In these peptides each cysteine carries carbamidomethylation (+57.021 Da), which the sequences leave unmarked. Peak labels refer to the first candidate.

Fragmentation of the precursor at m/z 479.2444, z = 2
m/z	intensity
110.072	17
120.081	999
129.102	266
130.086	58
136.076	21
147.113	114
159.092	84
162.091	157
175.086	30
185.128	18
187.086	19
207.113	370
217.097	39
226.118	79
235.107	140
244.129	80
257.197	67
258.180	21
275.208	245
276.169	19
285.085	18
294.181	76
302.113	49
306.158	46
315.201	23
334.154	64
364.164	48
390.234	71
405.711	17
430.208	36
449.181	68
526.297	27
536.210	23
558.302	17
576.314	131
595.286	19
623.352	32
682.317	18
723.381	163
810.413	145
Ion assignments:
y1 +K	147.113
y2 +K	275.208
y3 +D	390.234
y4 +W	576.314
y5 +F	723.381
y6 +S	810.413
y6++	405.711
b2 +FS	235.107
y1-H2O	129.102
y1-NH3	130.086
y2-H2O	257.197
y2-NH3	258.180
y4-H2O	558.302
b2-H2O	217.097
b3-H2O	364.164
a2	207.113
int DK	244.129
int WD	302.113
int FW-CO	306.158
int FW	334.154
int WDK	430.208
int FWD	449.181
int SFWD	536.210
immonium F	120.081
immonium W	159.092
Likeliest peptide: FSFWDKK
Probability: 0.99
Formula: C48H64N10O11; Calculated monoisotopic mass: 956.4756 Da; Precursor mass error: -1.4 ppm; Intensity explained: 85%; Source protein: Cyclic nucleotide-binding domain-containing protein 2 (CNBD2, Q96M20); Position in protein: 59-65; Taxon: Homo sapiens; Observed mass: 956.474 Da

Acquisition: This one is from Homo sapiens. Which fragmentation method? HCD.